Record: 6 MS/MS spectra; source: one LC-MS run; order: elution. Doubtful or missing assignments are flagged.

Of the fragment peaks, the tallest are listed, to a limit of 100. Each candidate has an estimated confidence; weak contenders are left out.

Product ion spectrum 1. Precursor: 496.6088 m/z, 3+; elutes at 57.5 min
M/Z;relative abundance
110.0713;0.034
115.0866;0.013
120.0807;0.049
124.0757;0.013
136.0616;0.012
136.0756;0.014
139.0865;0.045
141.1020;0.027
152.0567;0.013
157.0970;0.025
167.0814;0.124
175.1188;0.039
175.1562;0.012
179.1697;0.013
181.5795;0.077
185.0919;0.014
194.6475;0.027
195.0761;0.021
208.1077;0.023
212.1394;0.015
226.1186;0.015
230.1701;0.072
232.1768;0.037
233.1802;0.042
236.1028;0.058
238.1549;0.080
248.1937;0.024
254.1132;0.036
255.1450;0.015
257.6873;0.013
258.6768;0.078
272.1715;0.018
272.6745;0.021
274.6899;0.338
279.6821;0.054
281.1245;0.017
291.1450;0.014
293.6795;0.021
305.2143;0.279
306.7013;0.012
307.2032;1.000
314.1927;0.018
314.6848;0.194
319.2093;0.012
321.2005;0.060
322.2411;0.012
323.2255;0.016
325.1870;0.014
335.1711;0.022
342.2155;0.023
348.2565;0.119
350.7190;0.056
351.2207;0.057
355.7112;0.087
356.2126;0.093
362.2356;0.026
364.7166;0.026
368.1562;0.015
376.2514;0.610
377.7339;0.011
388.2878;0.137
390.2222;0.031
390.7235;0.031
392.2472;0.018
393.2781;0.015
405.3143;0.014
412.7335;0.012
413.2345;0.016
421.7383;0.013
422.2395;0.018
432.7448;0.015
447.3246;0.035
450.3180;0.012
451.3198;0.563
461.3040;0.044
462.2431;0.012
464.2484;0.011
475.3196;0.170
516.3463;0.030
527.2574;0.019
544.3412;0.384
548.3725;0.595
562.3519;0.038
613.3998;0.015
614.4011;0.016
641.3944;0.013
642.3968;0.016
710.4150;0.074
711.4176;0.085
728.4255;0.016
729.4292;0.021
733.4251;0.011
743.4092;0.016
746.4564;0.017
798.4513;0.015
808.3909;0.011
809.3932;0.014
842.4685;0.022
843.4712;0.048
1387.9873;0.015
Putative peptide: [+304.2071]-APAPSAS[+79.9663]AK[+304.2071]
Chance of being right: 0.60
Other candidates: [+304.2071]-APAPS[+79.9663]ASAK[+304.2071] (0.20); [+304.2071]-AVSPS[+79.9663]NPK[+304.2071] (0.15)
Matched peaks (first sequence):
y1 +K[+304.2071] 451.3198
b1 +[+304.2071]-A 376.2514
b3 +PA 544.3412
b4 +P 641.3944
b5 +S 728.4255
b5-H2O 710.4150
a1 348.2565
a3 516.3463
a4 613.3998
tag ion 305.2143

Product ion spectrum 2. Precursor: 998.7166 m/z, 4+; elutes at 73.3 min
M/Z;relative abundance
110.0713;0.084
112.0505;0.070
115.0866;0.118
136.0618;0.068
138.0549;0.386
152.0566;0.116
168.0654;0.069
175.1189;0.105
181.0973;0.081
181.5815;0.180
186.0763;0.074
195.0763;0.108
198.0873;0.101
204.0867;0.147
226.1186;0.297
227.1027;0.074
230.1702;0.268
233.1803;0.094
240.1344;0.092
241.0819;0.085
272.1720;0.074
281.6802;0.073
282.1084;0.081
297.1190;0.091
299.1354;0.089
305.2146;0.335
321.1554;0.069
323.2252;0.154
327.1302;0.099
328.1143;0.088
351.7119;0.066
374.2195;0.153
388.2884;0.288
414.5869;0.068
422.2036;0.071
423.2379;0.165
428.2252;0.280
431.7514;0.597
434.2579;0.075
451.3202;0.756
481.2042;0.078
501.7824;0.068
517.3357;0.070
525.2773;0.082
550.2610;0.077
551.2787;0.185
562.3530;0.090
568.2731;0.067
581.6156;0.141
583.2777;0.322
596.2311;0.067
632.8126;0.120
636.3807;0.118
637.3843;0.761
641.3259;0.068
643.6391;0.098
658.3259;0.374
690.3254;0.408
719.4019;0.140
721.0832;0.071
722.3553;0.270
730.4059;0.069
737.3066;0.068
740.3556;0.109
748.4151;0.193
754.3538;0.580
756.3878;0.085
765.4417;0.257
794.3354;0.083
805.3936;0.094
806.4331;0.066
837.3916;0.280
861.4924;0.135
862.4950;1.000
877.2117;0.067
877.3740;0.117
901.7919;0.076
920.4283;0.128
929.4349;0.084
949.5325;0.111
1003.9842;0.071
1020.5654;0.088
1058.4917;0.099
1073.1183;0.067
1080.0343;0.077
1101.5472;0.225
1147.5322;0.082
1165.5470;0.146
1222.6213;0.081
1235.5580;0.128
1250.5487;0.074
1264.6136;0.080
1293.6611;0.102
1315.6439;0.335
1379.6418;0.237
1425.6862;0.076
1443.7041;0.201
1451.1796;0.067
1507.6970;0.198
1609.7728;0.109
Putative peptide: [+304.2071]-REESPM[+15.9949]DVDQPS[+79.9663]PSAQDTQSIASDGTPQGEK[+304.2071]
Chance of being right: 0.95
Share of listed intensity explained: 54%
Protein match: E3 ubiquitin-protein ligase HUWE1 (HUWE1, Q7Z6Z7)
Matched peaks:
y1 +K[+304.2071] 451.3202
y3 +GE 637.3843
y4 +Q 765.4417
y5 +P 862.4950
y5(2+) 431.7514
y7 +GT 1020.5654
y9 +SD 1222.6213
y10 +A 1293.6611
b3 +[+304.2071]-REE 719.4019
b4 +S 806.4331
b7 +PM[+15.9949]D 1165.5470
b7(2+) 583.2777
b8 +V 1264.6136
b8(2+) 632.8126
b9 +D 1379.6418
b9(2+) 690.3254
b10 +Q 1507.6970
b10(2+) 754.3538
y2-H2O 562.3530
y2-H2O(2+) 281.6802
y4-NH3 748.4151
y4-H2O(2+) 374.2195
y5-NH3(2+) 423.2379
y7-H2O(2+) 501.7824
b7-CH4SO 1101.5472
b7-H2O 1147.5322
b9-CH4SO 1315.6439
b10-CH4SO 1443.7041
b12-H3PO4(2+) 837.3916
b12-H2O(2+) 877.3740
b14-H3PO4(2+) 929.4349
internal QP 226.1186
tag ion 305.2146

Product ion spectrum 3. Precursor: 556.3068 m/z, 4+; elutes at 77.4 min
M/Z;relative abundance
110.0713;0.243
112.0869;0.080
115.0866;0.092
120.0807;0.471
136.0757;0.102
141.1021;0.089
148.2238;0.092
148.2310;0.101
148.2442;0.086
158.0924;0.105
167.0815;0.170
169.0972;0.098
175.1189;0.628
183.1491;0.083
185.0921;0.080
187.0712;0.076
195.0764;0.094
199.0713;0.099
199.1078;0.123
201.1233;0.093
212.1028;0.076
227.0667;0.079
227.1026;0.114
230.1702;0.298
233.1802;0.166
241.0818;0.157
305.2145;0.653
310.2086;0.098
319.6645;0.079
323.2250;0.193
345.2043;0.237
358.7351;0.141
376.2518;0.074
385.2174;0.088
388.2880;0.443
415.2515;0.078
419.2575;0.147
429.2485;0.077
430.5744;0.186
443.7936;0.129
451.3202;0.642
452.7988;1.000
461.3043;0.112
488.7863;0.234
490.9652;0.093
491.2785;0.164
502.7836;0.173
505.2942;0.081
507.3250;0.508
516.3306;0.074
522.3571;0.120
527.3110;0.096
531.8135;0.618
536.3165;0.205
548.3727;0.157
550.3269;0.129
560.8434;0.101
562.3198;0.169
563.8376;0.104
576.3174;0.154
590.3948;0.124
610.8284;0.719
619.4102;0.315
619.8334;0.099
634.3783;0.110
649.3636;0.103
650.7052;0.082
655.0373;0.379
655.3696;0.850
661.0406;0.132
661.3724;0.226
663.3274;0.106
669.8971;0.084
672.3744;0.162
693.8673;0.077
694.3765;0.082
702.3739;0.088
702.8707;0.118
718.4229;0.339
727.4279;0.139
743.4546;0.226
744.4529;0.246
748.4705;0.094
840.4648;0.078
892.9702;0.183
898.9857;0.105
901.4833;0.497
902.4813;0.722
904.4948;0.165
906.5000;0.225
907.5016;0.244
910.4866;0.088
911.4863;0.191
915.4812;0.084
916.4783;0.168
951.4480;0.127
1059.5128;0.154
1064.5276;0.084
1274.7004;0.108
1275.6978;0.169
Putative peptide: [+304.2071]-NNRPAFFS[+79.9663]PSLK[+304.2071]R
Chance of being right: 0.90
Other candidates: [+304.2071]-NNRPAFFSPS[+79.9663]LK[+304.2071]R (0.10)
The fragments leave the site open.
Share of listed intensity explained: 36%
Protein match: Uncharacterized protein KIAA0930 (KIAA0930, Q6ICG6)
Matched peaks (first sequence):
y1 +R 175.1189
y5(2+) 452.7988
y12(2+) 902.4813
b1 +[+304.2071]-N 419.2575
b3(2+) +NR 345.2043
b5(2+) +PA 429.2485
b6(2+) +F 502.7836
b7(2+) +F 576.3174
y1-NH3 158.0924
y2-NH3 590.3948
y5-H2O(2+) 443.7936
y7-H3PO4(2+) 560.8434
y8-H3PO4(2+) 634.3783
y9-H3PO4(2+) 669.8971
y10-H3PO4(2+) 718.4229
b3-NH3 672.3744
b4-NH3(2+) 385.2174
b5-NH3 840.4648
b8-H3PO4(2+) 610.8284
b10-H3PO4(2+) 702.8707
p-H3PO4(4+) 531.8135
imm(R-NH3) 112.0869
imm(F) 120.0807
tag ion 305.2145

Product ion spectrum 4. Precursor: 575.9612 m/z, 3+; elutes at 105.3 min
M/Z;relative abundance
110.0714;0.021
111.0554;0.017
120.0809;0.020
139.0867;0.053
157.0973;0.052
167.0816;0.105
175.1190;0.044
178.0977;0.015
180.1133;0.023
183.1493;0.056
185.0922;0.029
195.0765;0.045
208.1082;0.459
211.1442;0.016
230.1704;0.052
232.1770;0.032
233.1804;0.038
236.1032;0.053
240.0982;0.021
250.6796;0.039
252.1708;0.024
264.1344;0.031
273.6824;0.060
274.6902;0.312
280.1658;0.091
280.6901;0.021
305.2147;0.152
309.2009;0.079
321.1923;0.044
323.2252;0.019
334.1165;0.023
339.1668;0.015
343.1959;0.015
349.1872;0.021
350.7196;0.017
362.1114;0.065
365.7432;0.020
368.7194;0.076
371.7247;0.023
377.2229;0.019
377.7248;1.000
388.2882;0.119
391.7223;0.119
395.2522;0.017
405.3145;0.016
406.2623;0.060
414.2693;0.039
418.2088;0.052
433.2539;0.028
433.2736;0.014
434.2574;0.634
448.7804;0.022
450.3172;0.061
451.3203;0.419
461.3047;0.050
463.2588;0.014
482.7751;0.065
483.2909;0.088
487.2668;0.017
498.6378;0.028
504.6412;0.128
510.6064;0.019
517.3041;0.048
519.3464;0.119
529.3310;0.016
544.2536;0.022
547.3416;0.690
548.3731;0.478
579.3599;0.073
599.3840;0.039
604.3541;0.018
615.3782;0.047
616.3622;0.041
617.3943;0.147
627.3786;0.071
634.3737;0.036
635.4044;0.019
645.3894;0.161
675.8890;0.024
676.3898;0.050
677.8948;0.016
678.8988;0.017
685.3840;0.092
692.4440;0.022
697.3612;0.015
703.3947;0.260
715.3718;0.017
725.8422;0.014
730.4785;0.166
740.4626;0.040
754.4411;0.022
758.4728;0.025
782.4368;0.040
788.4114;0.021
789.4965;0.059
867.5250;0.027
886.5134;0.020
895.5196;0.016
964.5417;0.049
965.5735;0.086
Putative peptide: [+304.2071]-ELSS[+79.9663]PIS[+79.9663]PK[+304.2071]
Chance of being right: 0.98
Share of listed intensity explained: 45%
Protein match: Microtubule-associated protein 1A (MAP1A, P78559)
Matched peaks:
y1 +K[+304.2071] 451.3203
y2 +P 548.3731
y2(2+) 274.6902
y3 +S[+79.9663] 715.3718
y5(2+) +PI 463.2588
b1 +[+304.2071]-E 434.2574
b2 +L 547.3416
b3 +S 634.3737
y3-H3PO4 617.3943
y3-H2O 697.3612
y3-H3PO4(2+) 309.2009
y3-H2O(2+) 349.1872
y4-H3PO4 730.4785
y4-H3PO4(2+) 365.7432
y5-H3PO4(2+) 414.2693
b2-H2O 529.3310
b3-H2O 616.3622
b4-H3PO4 703.3947
a1 406.2623
a2 519.3464
internal PI-CO 183.1493
internal PI 211.1442
tag ion 305.2147

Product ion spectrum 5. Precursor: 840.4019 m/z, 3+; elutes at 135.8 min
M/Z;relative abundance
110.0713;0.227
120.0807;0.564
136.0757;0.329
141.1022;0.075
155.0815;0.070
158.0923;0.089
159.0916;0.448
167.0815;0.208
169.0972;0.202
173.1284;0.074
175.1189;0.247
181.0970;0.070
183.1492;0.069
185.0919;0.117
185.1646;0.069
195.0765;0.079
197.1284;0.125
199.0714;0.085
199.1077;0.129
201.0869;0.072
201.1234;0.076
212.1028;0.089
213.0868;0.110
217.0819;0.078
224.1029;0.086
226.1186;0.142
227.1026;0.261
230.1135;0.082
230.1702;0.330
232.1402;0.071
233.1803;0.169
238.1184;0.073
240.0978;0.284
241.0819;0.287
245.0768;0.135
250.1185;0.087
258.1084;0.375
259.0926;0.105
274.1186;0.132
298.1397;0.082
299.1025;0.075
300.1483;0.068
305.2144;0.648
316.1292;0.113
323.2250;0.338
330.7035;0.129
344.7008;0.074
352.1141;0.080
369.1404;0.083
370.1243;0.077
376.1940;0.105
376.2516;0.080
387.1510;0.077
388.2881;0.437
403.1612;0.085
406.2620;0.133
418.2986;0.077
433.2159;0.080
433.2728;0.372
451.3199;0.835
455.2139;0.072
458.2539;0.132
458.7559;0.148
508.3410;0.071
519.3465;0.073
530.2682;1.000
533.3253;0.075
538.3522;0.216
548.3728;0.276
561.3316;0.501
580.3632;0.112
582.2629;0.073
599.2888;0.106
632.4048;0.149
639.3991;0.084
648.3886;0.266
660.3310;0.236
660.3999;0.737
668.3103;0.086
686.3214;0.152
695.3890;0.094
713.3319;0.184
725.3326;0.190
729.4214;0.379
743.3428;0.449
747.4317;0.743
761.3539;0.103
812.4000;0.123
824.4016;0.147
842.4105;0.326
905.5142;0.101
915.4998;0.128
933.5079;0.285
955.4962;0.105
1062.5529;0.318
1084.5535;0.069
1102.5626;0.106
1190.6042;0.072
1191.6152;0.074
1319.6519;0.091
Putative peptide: [+304.2071]-QQVSWEQEFLVGSS[+79.9663]PGGSGR
Chance of being right: 0.95
Share of listed intensity explained: 52%
Protein match: Spindlin interactor and repressor of chromatin-binding protein (SPINDOC, Q9BUA3)
Matched peaks:
y1 +R 175.1189
y2 +G 232.1402
y4 +GS 376.1940
y5 +G 433.2159
y6 +P 530.2682
b1 +[+304.2071]-Q 433.2728
b2 +Q 561.3316
b3 +V 660.3999
b4 +S 747.4317
b5 +W 933.5079
b6 +E 1062.5529
b7 +Q 1190.6042
b8 +E 1319.6519
y1-NH3 158.0923
y7-H3PO4 599.2888
y7-H3PO4(2+) 300.1483
y8-H3PO4 686.3214
y9-H3PO4 743.3428
y10-H3PO4 842.4105
y11-H3PO4 955.4962
y12-H3PO4 1102.5626
b4-H2O 729.4214
b5-H2O 915.4998
a3 632.4048
a5 905.5142
internal PG 155.0815
internal PGG 212.1028
internal EQ-CO 230.1135
internal EQ-H2O 240.0978
internal EQ 258.1084
internal SW 274.1186
internal WE 316.1292
internal EQE-H2O 369.1404
internal EQE 387.1510
internal SWE 403.1612
imm(F) 120.0807
imm(W) 159.0916
tag ion 305.2144
b7 13C 1191.6152

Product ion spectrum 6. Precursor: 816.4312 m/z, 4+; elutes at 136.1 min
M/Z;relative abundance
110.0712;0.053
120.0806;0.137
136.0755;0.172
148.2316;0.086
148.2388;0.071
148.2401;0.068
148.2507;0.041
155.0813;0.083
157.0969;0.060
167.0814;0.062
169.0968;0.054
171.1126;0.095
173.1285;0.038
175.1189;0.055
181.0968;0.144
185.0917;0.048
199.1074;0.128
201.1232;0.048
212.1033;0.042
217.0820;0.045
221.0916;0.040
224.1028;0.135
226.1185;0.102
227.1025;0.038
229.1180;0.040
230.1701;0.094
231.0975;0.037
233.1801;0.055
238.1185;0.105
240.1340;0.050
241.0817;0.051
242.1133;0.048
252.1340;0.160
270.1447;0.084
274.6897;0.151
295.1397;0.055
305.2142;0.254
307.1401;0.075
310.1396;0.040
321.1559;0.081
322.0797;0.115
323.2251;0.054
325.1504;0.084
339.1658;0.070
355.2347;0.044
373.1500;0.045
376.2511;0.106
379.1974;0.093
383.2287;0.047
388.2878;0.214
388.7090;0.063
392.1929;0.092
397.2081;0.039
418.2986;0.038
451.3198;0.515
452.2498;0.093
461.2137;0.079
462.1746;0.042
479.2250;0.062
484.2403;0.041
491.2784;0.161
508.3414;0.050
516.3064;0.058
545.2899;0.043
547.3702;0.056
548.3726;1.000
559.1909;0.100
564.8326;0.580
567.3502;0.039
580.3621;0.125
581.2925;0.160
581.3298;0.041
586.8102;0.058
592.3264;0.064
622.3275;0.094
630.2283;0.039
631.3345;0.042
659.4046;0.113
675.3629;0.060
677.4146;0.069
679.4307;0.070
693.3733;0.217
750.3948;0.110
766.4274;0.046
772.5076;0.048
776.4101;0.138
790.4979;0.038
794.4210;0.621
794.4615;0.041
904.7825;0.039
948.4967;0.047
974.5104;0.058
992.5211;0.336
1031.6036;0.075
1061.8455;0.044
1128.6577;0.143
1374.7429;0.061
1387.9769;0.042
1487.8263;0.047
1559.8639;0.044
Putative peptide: [+304.2071]-ADTTTPTPTAILAPGS[+79.9663]PASPPGSLEPK[+304.2071]
Chance of being right: 0.75
Other candidates: [+304.2071]-ADTTTPTPTAILAPGSPAS[+79.9663]PPGSLEPK[+304.2071] (0.20)
The fragments leave the site open.
Protein match: Bromodomain-containing protein 2 (BRD2, P25440)
Matched peaks (first sequence):
y1 +K[+304.2071] 451.3198
y2 +P 548.3726
y2(2+) 274.6897
y3 +E 677.4146
y4 +L 790.4979
y7 +PGS 1031.6036
y7(2+) 516.3064
y8 +P 1128.6577
y8(2+) 564.8326
b1 +[+304.2071]-A 376.2511
b2 +D 491.2784
b3 +T 592.3264
b4 +T 693.3733
b5 +T 794.4210
b7 +PT 992.5211
b11 1374.7429
b12 +L 1487.8263
y3-H2O 659.4046
b4-H2O 675.3629
b5-H2O 776.4101
b7-H2O 974.5104
a5 766.4274
internal PG 155.0813
internal SP-CO 157.0969
internal SP-H2O 167.0814
internal AP 169.0968
internal TP-CO 171.1126
internal SL-CO 173.1285
internal TP-H2O 181.0968
internal SP 185.0917
internal TP 199.1074
internal SL 201.1232
internal DT 217.0820
internal PGS-H2O 224.1028
internal APG 226.1185
internal EP 227.1025
internal PGS 242.1133
internal PPG 252.1340
internal PTA 270.1447
internal PGS[+79.9663] 322.0797
internal SPPG 339.1658
internal PTAI 383.2287
internal TPTP 397.2081
internal PPGSL 452.2498
internal PGSLE 484.2403
internal PTAILA 567.3502
internal PPGSLE 581.2925
internal PTPTAI 581.3298
tag ion 305.2142

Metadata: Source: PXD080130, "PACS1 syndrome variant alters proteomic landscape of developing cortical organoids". Origin (species): Homo sapiens. The protease here was trypsin. Which instrument and fragmentation? Orbitrap Fusion Lumos and HCD.